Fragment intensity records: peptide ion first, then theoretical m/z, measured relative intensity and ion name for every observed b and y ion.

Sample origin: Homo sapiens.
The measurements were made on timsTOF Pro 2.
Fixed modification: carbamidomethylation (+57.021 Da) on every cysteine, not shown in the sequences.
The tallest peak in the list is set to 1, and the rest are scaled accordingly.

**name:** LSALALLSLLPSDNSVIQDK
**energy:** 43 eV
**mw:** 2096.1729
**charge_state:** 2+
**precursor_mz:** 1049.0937
mz         I(rel)     ion
262.140    0.12       y2
385.245    0.08       b4
390.198    0.28       y3
456.282    0.16       b5
503.282    0.09       y4
569.366    0.56       b6
602.351    0.08       y5
682.450    0.26       b7
689.383    0.15       y6
769.482    0.13       b8
803.426    0.07       y7
882.566    0.57       b9
918.453    0.07       y8
995.650    0.38       b10
1005.485   0.05       y9
1092.703   0.05       b11
1102.537   1.00       y10
1215.622   0.27       y11
1294.762   0.06       b13
1328.706   0.10       y12
1415.738   0.06       y13
1528.822   0.03       y14
1641.906   0.03       y15

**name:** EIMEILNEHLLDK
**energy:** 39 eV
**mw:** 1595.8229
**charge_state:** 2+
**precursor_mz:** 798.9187
mz         I(rel)     ion
262.140    0.36       y2
374.174    0.32       b3
375.224    1.00       y3
488.308    0.53       y4
503.217    0.71       b4
616.301    0.37       b5
625.367    0.60       y5
729.385    0.32       b6
754.409    0.08       y6
843.428    0.40       b7
868.452    0.42       y7
981.536    0.49       y8
1094.620   0.26       y9
1223.663   0.52       y10
1354.703   0.40       y11
1467.788   0.40       y12

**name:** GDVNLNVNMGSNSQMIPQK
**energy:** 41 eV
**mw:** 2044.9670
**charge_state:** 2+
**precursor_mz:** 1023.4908
mz         I(rel)     ion
272.124    0.66       b3
372.224    1.00       y3
485.308    0.38       y4
499.251    0.67       b5
613.294    0.44       b6
616.349    0.10       y5
712.362    0.64       b7
744.407    0.31       y6
957.446    0.46       b9
1014.467   0.24       b10
1089.536   0.44       y10
1334.619   0.30       y12
1433.688   0.49       y13
1561.673   0.52       b15

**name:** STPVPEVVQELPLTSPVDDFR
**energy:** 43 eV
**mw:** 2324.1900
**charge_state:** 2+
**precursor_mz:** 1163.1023
mz         I(rel)     ion
437.214    0.58       y3
748.362    0.54       y6
809.440    0.27       b8
835.394    0.71       y7
937.499    0.51       b9
1066.542   0.94       b10
1146.579   0.70       y10
1179.626   0.28       b11
1259.663   1.00       y11

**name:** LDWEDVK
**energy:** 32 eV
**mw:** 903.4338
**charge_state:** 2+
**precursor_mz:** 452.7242
mz         I(rel)     ion
246.181    1.00       y2
361.208    0.28       y3
490.251    0.68       y4
676.330    0.61       y5
791.357    0.62       y6

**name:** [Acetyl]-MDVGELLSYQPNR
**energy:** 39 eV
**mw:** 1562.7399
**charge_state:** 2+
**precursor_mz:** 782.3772
mz         I(rel)     ion
289.085    0.49       b2
386.215    0.27       y3
388.154    0.28       b3
445.175    0.21       b4
514.273    0.22       y4
574.218    1.00       b5
677.337    0.69       y5
687.302    0.43       b6
764.369    0.68       y6
800.386    0.20       b7
877.453    0.31       y7
887.418    0.16       b8
990.537    0.35       y8
1119.579   0.19       y9
1176.601   0.28       y10

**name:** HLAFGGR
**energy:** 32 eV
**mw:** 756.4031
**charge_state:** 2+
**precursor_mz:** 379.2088
mz         I(rel)     ion
251.150    1.00       b2
289.162    0.95       y3
436.230    0.94       y4
507.267    0.79       y5
620.352    0.65       y6

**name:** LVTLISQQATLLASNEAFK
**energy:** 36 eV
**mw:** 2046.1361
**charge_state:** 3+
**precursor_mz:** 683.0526
mz         I(rel)     ion
294.181    0.39       y2
314.207    0.26       b3
365.218    0.12       y3
427.292    0.38       b4
494.261    0.22       y4
540.376    0.16       b5
608.304    0.04       y5
627.408    0.24       b6
695.336    0.42       y6
710.875    0.23       y13^2
755.466    0.18       b7
766.373    1.00       y7
879.457    0.65       y8
883.525    0.34       b8
954.562    0.18       b9
992.541    0.28       y9
1055.609   0.32       b10
1093.589   0.38       y10
1164.626   0.16       y11
1420.743   0.29       y13

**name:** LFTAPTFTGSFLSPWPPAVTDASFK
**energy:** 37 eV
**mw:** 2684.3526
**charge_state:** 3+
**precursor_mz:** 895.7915
mz         I(rel)     ion
261.160    0.13       b2
284.142    0.58       y5^2
294.181    0.47       y2
362.207    0.46       b3
433.245    0.32       b4
452.250    0.55       y4
468.245    0.34       y9^2
516.772    0.85       y10^2
567.277    0.53       y5
609.811    0.66       y11^2
631.345    0.35       b6
658.338    0.48       y12^2
668.325    0.22       y6
701.854    0.86       y13^2
778.413    0.43       b7
838.430    0.06       y8
879.461    0.25       b8
903.957    0.32       y17^2
935.483    0.48       y9
936.483    0.30       b9
1023.515   0.41       b10
1032.536   1.00       y10
1127.065   0.34       y21^2
1170.583   0.12       b11
1218.615   0.39       y11
1283.667   0.16       b12
1286.642   0.20       y24^2
1315.668   0.31       y12
1370.699   0.15       b13
1653.831   0.55       b15